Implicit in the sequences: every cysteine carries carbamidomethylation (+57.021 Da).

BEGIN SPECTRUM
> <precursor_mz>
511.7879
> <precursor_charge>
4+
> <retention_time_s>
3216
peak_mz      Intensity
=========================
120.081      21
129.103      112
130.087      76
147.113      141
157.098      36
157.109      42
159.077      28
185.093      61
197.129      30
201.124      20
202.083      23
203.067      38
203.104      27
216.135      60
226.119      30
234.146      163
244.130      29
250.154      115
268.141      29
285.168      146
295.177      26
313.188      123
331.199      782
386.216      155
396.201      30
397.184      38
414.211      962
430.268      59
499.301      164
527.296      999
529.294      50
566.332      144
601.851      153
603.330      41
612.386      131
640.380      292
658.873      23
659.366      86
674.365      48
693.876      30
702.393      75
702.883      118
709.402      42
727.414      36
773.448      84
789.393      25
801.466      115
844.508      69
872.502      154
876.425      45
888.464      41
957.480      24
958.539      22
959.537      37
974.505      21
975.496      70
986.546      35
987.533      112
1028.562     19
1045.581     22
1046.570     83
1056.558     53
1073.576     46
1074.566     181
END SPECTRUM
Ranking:
  RQEILSN[Deamidated]AGLRFEVVPSK, probability 98%
Mods: deamidation on N7
Calculated mass: 2043.1113 Da
Precursor mass error: +5.5 ppm
Intensity explained: 74%
Backbone bonds with an ion: 12 of 17
Protein: Probable bifunctional dTTP/UTP pyrophosphatase/methyltransferase protein (ASMTL, O95671)
Protein positions: 24-41
Species: Homo sapiens
Observed mass: 2043.122 Da
Order not shown by the fragments: R1-Q2, G9-F12, E13-V14
Ions assigned: immonium F at 120.081, y1-H2O at 129.103, y1-NH3 at 130.087, y1 at 147.113, y3-H2O++ at 157.098, internal-PS at 185.093, internal-VP at 197.129, internal-LS at 201.124, internal-SN[Deamidated] at 203.067, y2-H2O at 216.135, y2 at 234.146, b2-NH3 at 268.141, b2 at 285.168, y3-H2O at 313.188, y3 at 331.199, a3 at 386.216, b3-H2O at 396.201, b3-NH3 at 397.184, b3 at 414.211, y4 at 430.268, a4 at 499.301, b4 at 527.296, y10++ at 566.332, y11++ at 601.851, a5 at 612.386, b5 at 640.380, y12++ at 659.366, b12++ at 693.876, y13++ at 702.883, b6-H2O at 709.402, b6 at 727.414

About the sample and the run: Organism(s): Homo sapiens. Enzyme: trypsin. Ion dissociation was performed by HCD.